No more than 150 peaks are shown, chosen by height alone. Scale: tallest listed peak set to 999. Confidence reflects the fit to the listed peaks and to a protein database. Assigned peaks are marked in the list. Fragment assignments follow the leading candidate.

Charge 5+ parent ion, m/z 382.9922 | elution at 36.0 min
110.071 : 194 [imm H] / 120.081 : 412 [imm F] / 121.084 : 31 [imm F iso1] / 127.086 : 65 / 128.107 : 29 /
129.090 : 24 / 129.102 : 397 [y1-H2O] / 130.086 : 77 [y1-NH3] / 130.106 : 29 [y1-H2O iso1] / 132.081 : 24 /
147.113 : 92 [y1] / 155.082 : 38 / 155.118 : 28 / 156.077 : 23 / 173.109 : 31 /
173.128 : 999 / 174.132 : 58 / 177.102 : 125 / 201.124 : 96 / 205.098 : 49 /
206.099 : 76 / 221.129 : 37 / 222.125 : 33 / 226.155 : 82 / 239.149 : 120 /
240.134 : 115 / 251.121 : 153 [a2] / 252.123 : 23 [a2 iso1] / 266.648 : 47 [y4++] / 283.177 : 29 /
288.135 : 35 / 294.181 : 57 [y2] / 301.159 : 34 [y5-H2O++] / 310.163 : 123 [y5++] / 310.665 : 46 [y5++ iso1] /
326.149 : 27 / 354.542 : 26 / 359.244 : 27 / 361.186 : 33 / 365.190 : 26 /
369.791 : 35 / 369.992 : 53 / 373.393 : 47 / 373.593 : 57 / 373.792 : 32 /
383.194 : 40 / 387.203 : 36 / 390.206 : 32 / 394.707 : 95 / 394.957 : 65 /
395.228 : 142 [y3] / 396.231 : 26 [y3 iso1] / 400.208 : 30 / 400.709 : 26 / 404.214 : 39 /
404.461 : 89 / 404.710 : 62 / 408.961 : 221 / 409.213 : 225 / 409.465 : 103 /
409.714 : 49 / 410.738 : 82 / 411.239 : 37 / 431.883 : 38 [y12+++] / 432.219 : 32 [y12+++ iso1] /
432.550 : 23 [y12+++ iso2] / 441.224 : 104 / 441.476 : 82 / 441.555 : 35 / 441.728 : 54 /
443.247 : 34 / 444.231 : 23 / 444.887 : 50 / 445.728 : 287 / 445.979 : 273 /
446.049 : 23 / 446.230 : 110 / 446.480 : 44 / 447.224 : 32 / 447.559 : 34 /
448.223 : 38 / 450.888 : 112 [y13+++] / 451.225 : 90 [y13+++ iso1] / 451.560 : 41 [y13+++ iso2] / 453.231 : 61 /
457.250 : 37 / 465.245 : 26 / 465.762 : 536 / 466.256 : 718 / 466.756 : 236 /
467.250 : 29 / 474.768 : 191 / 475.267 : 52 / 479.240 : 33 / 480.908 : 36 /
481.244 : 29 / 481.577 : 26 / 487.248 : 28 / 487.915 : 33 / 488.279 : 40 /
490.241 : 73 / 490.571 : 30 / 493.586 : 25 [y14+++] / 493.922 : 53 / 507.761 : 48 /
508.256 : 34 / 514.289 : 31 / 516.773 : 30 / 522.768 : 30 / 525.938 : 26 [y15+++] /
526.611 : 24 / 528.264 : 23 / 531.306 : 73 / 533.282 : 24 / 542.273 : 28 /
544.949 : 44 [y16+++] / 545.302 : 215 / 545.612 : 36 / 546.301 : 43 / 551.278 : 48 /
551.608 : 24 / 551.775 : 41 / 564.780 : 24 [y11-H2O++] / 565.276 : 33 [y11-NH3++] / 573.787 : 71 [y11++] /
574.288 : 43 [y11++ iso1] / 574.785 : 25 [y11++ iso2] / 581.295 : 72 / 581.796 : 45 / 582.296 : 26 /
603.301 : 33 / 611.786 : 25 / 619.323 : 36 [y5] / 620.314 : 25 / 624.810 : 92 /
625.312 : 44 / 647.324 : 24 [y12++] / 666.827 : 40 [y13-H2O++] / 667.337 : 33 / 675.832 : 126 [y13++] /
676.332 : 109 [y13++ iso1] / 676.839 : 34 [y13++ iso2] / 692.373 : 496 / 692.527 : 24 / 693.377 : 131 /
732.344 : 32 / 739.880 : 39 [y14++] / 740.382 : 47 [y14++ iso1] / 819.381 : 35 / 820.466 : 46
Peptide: MFGPKGFGRGGAESHTFK [near certain]
Modified residues: none
Formula: C86H127N25O23S
Monoisotopic mass: 1909.9257 Da
Precursor error: -0.6 ppm
Matched intensity: 25%
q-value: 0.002
From protein: Cysteine-rich protein 1 (CRIP1, P50238)
Position in protein: 60-77
Observed mass: 1909.925 Da
Stretches of unproven order: M1-F2, G8-E13

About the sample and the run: The study covers Escherichia coli and Homo sapiens. Conditions of this sample: strain: A549; material: cells. Sample preparation did not include digestion with a protease. Data were collected with HCD fragmentation on Orbitrap Exploris 480.